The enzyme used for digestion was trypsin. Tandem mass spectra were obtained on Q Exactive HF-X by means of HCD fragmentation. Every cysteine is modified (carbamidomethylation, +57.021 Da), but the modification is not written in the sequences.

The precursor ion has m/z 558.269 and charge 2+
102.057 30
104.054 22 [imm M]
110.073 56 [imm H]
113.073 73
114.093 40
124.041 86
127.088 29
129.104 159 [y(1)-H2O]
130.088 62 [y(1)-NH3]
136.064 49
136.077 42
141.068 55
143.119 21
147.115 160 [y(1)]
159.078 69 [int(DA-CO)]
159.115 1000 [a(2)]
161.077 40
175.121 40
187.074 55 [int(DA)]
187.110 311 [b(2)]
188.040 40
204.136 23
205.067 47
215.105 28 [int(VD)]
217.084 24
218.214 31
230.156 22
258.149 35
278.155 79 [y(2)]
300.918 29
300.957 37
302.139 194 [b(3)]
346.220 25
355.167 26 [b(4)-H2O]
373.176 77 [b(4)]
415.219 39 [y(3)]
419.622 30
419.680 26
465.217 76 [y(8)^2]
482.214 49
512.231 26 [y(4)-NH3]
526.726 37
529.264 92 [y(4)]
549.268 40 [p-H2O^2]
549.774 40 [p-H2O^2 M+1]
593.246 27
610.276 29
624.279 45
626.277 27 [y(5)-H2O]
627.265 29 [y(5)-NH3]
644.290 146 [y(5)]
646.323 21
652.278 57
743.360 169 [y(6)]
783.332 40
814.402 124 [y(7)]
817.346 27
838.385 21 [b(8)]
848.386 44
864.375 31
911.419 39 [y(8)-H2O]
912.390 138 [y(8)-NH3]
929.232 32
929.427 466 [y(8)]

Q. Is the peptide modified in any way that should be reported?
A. Nope.

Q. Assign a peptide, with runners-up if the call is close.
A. SVDAVDNHMK
Posterior probability: 0.99

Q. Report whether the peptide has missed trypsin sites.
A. No site was missed.